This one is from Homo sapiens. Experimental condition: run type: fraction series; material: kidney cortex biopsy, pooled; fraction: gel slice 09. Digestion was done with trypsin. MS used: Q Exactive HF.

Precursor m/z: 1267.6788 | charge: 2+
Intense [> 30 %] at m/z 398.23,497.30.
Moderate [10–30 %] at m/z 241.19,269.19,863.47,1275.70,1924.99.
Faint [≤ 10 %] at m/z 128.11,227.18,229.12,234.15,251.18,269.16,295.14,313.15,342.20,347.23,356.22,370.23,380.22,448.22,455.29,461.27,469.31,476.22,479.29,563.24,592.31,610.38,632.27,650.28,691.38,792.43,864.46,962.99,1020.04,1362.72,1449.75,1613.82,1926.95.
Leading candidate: (ac)-LLEVIPSQYSSPTTIATVMNLSK
Match confidence: 90%
Modified residues: acetylation on the N-terminus
Molecular formula: C113H188N26O37S
Mass error: +3.2 ppm
Intensity explained: 92%
Backbone bonds with an ion: 14 of 22
Taxon: Homo sapiens
Precursor neutral mass: 2533.343 Da
Fragment ions:
| m/z | ion |
|---|---|
| 128.11 | a1 |
| 229.12 | internal EV |
| 234.15 | y2 |
| 241.19 | a2 |
| 251.18 | b2-H2O |
| 269.19 | b2 |
| 295.14 | internal PSQ-H2O |
| 313.15 | internal PSQ |
| 342.20 | internal LEV |
| 347.23 | y3 |
| 370.23 | a3 |
| 380.22 | b3-H2O |
| 398.23 | b3 |
| 455.29 | internal LEVI |
| 461.27 | y4 |
| 469.31 | a4 |
| 476.22 | internal PSQY |
| 479.29 | b4-H2O |
| 497.30 | b4 |
| 563.24 | internal PSQYS |
| 592.31 | y5 |
| 610.38 | b5 |
| 650.28 | internal PSQYSS |
| 691.38 | y6 |
| 792.43 | y7 |
| 863.47 | y8 |
| 962.99 | y18²⁺ |
| 1275.70 | y12 |
| 1362.72 | y13 |
| 1449.75 | y14 |
| 1924.99 | y18 |